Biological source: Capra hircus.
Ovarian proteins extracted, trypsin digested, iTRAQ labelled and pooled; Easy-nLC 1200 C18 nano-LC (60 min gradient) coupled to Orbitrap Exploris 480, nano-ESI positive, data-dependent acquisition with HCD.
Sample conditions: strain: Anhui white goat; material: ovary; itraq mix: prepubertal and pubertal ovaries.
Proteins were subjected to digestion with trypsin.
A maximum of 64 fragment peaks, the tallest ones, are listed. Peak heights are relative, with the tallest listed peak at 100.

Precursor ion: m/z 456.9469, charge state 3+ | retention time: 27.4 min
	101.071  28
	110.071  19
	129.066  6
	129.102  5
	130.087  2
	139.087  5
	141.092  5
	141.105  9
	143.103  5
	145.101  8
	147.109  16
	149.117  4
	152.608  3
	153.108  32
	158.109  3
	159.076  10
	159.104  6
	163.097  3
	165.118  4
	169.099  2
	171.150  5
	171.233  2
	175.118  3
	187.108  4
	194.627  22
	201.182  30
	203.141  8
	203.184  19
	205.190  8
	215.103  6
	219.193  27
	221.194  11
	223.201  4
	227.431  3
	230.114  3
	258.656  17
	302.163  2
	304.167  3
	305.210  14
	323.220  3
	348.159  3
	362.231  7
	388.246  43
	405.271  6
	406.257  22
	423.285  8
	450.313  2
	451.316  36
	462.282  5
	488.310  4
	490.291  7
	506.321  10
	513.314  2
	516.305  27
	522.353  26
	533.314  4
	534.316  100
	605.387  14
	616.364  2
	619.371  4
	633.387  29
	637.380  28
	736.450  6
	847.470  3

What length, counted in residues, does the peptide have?
It has 7 residues.

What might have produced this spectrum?
[+304.2054]-TQVVDAK[+304.2054], confident

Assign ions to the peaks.
ion	m/z
b2+	534.32
y1+	451.32
b3+	633.39
immonium Q	101.07
y3+	637.38
b2-H2O+	516.31
y2+	522.35
b1+	406.26
a3+	605.39
whole tag	305.21
a2+	506.32
y4+	736.45
internal VD	215.10
internal VD-CO	187.11
y3-H2O+	619.37
b5+	847.47
b3-NH3+	616.36

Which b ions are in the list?
b1, b2, b3 and b5.

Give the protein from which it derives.
Inter-alpha-trypsin inhibitor heavy chain 2 (ITIH2, A0A452FV98), residues 425 to 431 (not unique: other genes encoding it, 2).

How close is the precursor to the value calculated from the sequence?
That is an error of -3.3 ppm, since the calculated m/z is 456.9484.